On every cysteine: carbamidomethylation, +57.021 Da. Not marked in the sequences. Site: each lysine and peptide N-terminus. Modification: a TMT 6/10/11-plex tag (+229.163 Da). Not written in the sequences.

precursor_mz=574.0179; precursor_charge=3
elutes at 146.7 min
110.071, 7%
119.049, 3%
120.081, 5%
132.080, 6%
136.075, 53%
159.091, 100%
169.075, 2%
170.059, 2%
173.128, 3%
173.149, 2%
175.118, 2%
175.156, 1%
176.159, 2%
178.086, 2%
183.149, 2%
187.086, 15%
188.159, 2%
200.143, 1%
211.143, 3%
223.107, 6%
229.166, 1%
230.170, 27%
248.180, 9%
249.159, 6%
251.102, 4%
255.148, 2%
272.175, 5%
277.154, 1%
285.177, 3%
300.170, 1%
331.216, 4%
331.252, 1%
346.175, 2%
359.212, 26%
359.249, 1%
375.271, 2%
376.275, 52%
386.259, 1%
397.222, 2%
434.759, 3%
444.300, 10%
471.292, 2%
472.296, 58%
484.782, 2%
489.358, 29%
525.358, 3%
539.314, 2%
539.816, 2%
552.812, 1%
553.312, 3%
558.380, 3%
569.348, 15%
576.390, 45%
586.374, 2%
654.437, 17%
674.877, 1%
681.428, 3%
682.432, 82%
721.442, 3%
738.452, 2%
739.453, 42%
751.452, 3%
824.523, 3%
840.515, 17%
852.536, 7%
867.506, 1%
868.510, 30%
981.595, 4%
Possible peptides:
1. EIPLWIYSLK: 99%
Molecular formula: C79[13C]8H136N14[15N]2O19
Intensity explained: 86%
Bond coverage: 9 of 9
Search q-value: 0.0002
Taxon: Mus musculus
Precursor neutral mass: 1719.032 Da
Residues the ladder does not order: none
Explained peaks: imm(W) = 159.091, b4 = 682.432, b2 = 472.296, imm(Y) = 136.075, y1 = 376.275, y3 = 576.390, y4 = 739.453, b5 = 868.510, y2 = 489.358, intact tag = 230.170, b1 = 359.212, a4 = 654.437, a5 = 840.515, b3 = 569.348, a2 = 444.300, y5 = 852.536, int. YS-CO = 223.107, int. IY-CO = 249.159, int. LW-CO = 272.175, a1 = 331.216, b6 = 981.595, int. YS = 251.102, y4-H2O = 721.442, y9++ = 681.428, int. IP = 211.143, y3-H2O = 558.380, int. IP-CO = 183.149, int. PLW = 397.222, int. IY = 277.154, y1-NH3 = 359.249, int. LW = 300.170

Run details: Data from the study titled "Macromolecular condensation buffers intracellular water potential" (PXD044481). The sample under study is from Mus musculus. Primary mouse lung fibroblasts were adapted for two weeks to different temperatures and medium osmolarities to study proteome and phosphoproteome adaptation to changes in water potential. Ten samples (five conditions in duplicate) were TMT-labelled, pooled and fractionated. Conditions of this sample: material: primary lung fibroblasts; tmt channels: control, hypoosmotic, hyperosmotic, low temperature, high temperature (duplicates) mixed in one run. Protease used: trypsin. How were the spectra acquired? On Q Exactive, using HCD.